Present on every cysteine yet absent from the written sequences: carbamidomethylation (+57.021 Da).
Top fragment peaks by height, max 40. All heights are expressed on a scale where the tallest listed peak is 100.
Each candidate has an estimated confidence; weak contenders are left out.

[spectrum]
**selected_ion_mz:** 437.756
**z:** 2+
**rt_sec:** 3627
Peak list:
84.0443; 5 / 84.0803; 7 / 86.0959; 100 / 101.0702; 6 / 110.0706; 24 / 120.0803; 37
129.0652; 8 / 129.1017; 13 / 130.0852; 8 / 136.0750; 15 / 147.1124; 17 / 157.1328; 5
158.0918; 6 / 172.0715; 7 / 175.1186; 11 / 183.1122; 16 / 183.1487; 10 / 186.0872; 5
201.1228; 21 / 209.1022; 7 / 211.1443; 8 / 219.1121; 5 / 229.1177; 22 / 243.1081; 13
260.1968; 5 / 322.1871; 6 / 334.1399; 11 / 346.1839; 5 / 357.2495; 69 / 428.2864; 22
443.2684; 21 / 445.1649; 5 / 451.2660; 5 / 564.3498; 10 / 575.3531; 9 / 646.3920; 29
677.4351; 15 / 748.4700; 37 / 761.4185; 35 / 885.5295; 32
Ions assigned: 147.1124 (y1 +K), 260.1968 (y2 +L), 357.2495 (y3 +P), 428.2864 (y4 +A), 575.3531 (y5 +F), 646.3920 (y6 +A), 761.4185 (y7 +D), 229.1177 (b2 +LD), 129.1017 (y1-H2O), 130.0852 (y1-NH3), 201.1228 (a2), 183.1487 (internal PL-CO), 211.1443 (internal PL), 219.1121 (internal AF), 334.1399 (internal DAF), 84.0803 (K-NH3 immonium), 86.0959 (L/I immonium), 120.0803 (F immonium)
Matches:
1) LDAFAPLK (99%)
Elemental formula: C42H67N9O11
Monoisotopic mass: 873.4960 Da
Share of listed intensity explained: 62%
Cleavages seen: 7 of 7
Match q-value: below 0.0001
From protein: Leucine rich repeat-containing protein (TGME49_294930, A0A125YW80)
Location: 463-470

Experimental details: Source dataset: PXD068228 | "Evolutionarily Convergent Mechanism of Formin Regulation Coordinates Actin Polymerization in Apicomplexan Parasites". Sample from Toxoplasma gondii ME49. Recorded for this sample: strain: ME49; extract: in-gel tryptic digest. For digestion, trypsin was used. The mass spectrometer was Orbitrap Eclipse.